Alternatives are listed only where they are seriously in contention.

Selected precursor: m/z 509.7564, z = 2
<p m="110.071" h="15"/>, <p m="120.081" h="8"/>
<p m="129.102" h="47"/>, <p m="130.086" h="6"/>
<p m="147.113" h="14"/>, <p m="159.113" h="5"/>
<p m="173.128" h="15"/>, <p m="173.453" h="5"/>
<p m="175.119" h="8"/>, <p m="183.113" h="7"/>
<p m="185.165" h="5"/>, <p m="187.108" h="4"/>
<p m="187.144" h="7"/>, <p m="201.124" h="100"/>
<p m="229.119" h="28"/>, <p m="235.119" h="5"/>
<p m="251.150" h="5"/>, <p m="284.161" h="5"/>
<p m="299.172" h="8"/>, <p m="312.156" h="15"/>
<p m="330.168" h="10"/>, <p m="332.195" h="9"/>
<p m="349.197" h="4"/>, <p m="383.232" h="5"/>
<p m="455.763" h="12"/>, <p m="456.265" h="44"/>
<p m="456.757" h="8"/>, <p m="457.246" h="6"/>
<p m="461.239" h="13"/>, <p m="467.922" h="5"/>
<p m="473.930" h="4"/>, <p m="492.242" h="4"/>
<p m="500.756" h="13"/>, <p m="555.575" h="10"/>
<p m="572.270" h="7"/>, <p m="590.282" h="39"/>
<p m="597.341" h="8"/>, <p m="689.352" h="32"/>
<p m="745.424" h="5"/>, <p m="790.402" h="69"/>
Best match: DLTVEEGQK - 99%
Cleavages seen: 6 of 8
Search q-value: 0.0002
Observed mass: 1017.498 Da
Order not fixed by the main ion series: D1-L2, G7-Q8
Marked peaks:
<p m="110.071" h="15"/> "unassigned", <p m="120.081" h="8"/> "unassigned"
<p m="129.102" h="47"/> "y1-H2O", <p m="130.086" h="6"/> "y1-NH3"
<p m="147.113" h="14"/> "y1", <p m="159.113" h="5"/> "unassigned"
<p m="173.128" h="15"/> "unassigned", <p m="173.453" h="5"/> "unassigned"
<p m="175.119" h="8"/> "unassigned", <p m="183.113" h="7"/> "unassigned"
<p m="185.165" h="5"/> "unassigned", <p m="187.108" h="4"/> "unassigned"
<p m="187.144" h="7"/> "unassigned", <p m="201.124" h="100"/> "a2"
<p m="229.119" h="28"/> "b2", <p m="235.119" h="5"/> "unassigned"
<p m="251.150" h="5"/> "unassigned", <p m="284.161" h="5"/> "unassigned"
<p m="299.172" h="8"/> "unassigned", <p m="312.156" h="15"/> "b3-H2O"
<p m="330.168" h="10"/> "b3", <p m="332.195" h="9"/> "y3"
<p m="349.197" h="4"/> "unassigned", <p m="383.232" h="5"/> "unassigned"
<p m="455.763" h="12"/> "unassigned", <p m="456.265" h="44"/> "unassigned"
<p m="456.757" h="8"/> "unassigned", <p m="457.246" h="6"/> "unassigned"
<p m="461.239" h="13"/> "y4", <p m="467.922" h="5"/> "unassigned"
<p m="473.930" h="4"/> "unassigned", <p m="492.242" h="4"/> "unassigned"
<p m="500.756" h="13"/> "precursor-H2O++", <p m="555.575" h="10"/> "unassigned"
<p m="572.270" h="7"/> "y5-H2O", <p m="590.282" h="39"/> "y5"
<p m="597.341" h="8"/> "unassigned", <p m="689.352" h="32"/> "y6"
<p m="745.424" h="5"/> "unassigned", <p m="790.402" h="69"/> "y7"

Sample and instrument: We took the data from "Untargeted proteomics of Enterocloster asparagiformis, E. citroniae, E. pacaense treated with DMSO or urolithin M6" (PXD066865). Experimental condition: material: cell lysate; treatment: vehicle (DMSO); time: 4 h. Peptides were produced with trypsin as the protease. The experiment used Orbitrap Fusion as its mass spectrometer.